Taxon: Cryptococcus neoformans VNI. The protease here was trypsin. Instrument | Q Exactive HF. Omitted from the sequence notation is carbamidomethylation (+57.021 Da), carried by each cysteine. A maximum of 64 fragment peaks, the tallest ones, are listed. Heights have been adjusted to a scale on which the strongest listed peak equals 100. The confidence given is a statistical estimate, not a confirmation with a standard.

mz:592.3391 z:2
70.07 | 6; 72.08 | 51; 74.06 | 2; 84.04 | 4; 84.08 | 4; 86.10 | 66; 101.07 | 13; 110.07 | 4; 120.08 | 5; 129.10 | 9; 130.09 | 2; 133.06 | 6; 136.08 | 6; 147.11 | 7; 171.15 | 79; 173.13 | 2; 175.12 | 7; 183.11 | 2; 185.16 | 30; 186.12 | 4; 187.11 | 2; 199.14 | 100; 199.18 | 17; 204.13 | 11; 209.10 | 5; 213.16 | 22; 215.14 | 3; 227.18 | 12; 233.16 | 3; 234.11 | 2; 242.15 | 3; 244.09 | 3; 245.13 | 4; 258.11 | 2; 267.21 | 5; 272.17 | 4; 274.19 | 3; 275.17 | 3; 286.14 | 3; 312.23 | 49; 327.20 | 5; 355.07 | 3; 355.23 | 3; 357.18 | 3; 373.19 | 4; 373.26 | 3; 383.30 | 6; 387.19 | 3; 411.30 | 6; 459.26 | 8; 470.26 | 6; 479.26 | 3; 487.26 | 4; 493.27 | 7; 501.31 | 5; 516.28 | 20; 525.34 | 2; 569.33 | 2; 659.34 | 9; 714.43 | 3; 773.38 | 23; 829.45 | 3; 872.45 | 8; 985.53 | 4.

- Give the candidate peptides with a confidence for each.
  ILQDGGVQVVR [0.90]

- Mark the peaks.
  72.08 is Imm-V | 84.04 is Imm-Q-NH3 | 86.10 is Imm-L/I | 101.07 is Imm-Q | 175.12 is y1 | 199.18 is a2 | 227.18 is b2 | 274.19 is y2 | 327.20 is VQV internal | 355.23 is b3 | 357.18 is LQD internal | 373.26 is y3 | 470.26 is b4 | 479.26 is y9++ | 501.31 is y4 | 714.43 is y7 | 829.45 is y8

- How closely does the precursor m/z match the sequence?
  The calculated m/z comes out at 592.3433, for an error of -7.1 ppm.

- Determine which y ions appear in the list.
  y1, y2, y3, y4, y7, y8 and y9.